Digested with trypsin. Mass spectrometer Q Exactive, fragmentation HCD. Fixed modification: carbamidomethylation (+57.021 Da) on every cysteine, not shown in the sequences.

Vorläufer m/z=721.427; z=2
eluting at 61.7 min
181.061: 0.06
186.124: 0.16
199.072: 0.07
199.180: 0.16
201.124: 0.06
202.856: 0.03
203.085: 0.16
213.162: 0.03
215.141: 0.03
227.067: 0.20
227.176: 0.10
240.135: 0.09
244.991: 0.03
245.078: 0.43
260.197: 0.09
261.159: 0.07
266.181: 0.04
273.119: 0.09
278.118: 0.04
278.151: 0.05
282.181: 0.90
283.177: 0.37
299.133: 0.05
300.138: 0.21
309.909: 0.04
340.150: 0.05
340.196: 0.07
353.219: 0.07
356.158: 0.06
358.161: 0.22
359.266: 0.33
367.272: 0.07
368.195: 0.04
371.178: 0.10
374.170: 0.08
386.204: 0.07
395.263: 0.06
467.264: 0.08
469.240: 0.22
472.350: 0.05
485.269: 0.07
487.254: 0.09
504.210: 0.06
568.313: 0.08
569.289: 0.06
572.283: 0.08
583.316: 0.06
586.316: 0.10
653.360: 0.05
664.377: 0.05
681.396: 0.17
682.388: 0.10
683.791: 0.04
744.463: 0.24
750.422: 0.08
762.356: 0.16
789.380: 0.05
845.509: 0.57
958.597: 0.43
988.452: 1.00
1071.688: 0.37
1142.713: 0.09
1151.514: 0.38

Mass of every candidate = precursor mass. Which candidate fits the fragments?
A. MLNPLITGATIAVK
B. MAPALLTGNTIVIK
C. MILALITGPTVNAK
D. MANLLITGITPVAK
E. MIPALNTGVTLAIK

Candidate B, MAPALLTGNTIVIK.

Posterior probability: 99%
Matched peaks: internal PAL (282.181), y8 (845.509), y9 (958.597), y10 (1071.688), y3 (359.266), y7 (744.463), b3 (300.138), b2 (203.085), b4 (371.178), internal TGN (273.119), y2 (260.197), internal APA (240.135), y11 (1142.713), internal TGNT (374.170), internal APAL (353.219), internal LTGN (386.204), internal PALL (395.263), y4 (472.350)